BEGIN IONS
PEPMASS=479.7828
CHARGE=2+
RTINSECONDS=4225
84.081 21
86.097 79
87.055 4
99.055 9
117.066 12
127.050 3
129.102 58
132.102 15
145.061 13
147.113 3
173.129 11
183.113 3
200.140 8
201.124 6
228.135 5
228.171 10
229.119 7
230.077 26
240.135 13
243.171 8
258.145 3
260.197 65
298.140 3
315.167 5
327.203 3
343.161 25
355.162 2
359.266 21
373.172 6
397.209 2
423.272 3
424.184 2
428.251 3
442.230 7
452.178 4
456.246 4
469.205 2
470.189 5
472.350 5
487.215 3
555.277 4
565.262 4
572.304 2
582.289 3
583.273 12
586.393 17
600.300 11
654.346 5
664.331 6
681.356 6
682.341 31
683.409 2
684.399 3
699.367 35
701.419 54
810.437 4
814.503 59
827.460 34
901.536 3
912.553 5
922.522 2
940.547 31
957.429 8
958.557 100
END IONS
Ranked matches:
- GSLDNIVKL	99%
PTMs: none; Molecular formula: C42H75N11O14; Precursor error: +1.6 ppm; Matched intensity: 83%; Protein's organism: Homo sapiens; Precursor neutral mass: 957.551 Da; Order not shown by the fragments: none
Annotation: 84.081 is K-17 immonium | 86.097 is L/I immonium | 87.055 is N immonium | 117.066 is a2 | 127.050 is b2-18 | 132.102 is y1 | 145.061 is b2 | 173.129 is internal SL-28 | 183.113 is internal SL-18 | 200.140 is internal NI-28 | 201.124 is internal SL | 228.135 is internal NI | 228.171 is internal VK | 229.119 is internal LD | 230.077 is internal DN | 240.135 is b3-18 | 243.171 is y2-17 | 258.145 is b3 | 260.197 is y2 | 327.203 is internal NIV | 343.161 is internal LDN | 355.162 is b4-18 | 359.266 is y3 | 373.172 is b4 | 442.230 is internal DNIV | 456.246 is internal LDNI | 469.205 is b5-18 | 470.189 is b5-17 | 472.350 is y4 | 487.215 is b5 | 572.304 is a6 | 582.289 is b6-18 | 583.273 is b6-17 | 586.393 is y5 | 600.300 is b6 | 681.356 is b7-18 | 682.341 is b7-17 | 683.409 is y6-18 | 684.399 is y6-17 | 699.367 is b7 | 701.419 is y6 | 810.437 is b8-17 | 814.503 is y7 | 827.460 is b8 | 901.536 is y8 | 958.557 is precursor

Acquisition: Organism of origin: Homo sapiens. The sample: run type: fraction series; strain: SK-N-MC expressing HLA-A*02:01; material: cells; health: Ewing sarcoma; treatment: untreated; extract: HLA class I peptides (bb7.2 immunoprecipitation); fraction: 4. Digestion protocol: none (no protease). The experiment used Orbitrap Fusion as its mass spectrometer.